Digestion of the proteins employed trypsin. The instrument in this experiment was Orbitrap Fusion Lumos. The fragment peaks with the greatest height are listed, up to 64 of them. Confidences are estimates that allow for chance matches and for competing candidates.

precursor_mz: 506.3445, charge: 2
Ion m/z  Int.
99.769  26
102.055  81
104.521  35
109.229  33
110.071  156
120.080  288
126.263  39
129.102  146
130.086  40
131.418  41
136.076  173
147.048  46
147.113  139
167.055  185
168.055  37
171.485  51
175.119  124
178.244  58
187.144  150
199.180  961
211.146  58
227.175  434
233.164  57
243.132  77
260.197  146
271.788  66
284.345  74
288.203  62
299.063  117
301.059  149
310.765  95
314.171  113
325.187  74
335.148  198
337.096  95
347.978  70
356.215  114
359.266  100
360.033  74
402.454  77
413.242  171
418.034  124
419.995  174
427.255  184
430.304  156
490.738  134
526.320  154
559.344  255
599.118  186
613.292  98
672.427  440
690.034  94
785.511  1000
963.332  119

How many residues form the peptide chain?
It contains 9 residues.

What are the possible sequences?
LLLLEAVLK (99%)

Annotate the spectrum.
785.511 = y7, 199.180 = a2, 672.427 = y6, 227.175 = b2, 559.344 = y5, 427.255 = internal LLEA, 413.242 = internal LEAV, 430.304 = y4, 260.197 = y2, 129.102 = y1-H2O, 147.113 = y1, 356.215 = internal LLE, 314.171 = internal LEA, 359.266 = y3, 102.055 = imm. E, 243.132 = internal LE, 130.086 = y1-NH3